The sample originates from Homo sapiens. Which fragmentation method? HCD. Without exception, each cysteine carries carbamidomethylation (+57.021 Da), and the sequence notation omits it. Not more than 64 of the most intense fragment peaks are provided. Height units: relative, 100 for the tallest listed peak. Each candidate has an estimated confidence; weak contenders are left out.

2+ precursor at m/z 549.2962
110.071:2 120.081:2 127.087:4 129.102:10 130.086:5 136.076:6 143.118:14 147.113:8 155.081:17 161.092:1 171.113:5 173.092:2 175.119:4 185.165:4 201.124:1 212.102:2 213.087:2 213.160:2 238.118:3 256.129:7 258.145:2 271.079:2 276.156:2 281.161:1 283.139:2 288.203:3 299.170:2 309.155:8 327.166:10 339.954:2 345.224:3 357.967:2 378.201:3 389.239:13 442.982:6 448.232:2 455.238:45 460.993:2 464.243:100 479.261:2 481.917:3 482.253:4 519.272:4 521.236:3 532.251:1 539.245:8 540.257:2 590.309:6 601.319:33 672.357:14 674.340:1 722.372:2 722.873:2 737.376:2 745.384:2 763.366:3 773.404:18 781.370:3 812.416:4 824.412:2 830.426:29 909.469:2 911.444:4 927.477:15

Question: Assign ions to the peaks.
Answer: y1 147.113; y2 276.156; y3 389.239; y5 601.319; y6 672.357; y7 773.404; y8 830.426; y9 927.477; y9++ 464.243; b2 171.113; y1-H2O 129.102; y1-NH3 130.086; y2-H2O 258.145; y7-H2O++ 378.201; y8-H2O 812.416; y9-H2O 909.469; y9-H2O++ 455.238; b6-H2O 479.261; a2 143.118; int PG-CO 127.087; int PG 155.081; int TA 173.092; int PD 213.087; int PGT-H2O 238.118; int PGT 256.129; int PGTA 327.166; int PGTAPD 539.245

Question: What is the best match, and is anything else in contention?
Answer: GLPGTAPDLEK
ID confidence: 99%
Could also be: none in contention

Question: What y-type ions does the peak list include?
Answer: y1, y2, y3, y5, y6, y7, y8 and y9.

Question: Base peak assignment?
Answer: The peak at m/z 464.243 belongs to y9++, i.e. the last 9 residues (PGTAPDLEK), charge 2+.

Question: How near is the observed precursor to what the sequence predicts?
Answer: The error is +1.3 ppm, given a calculated m/z of 549.2955.

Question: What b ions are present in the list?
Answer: b2.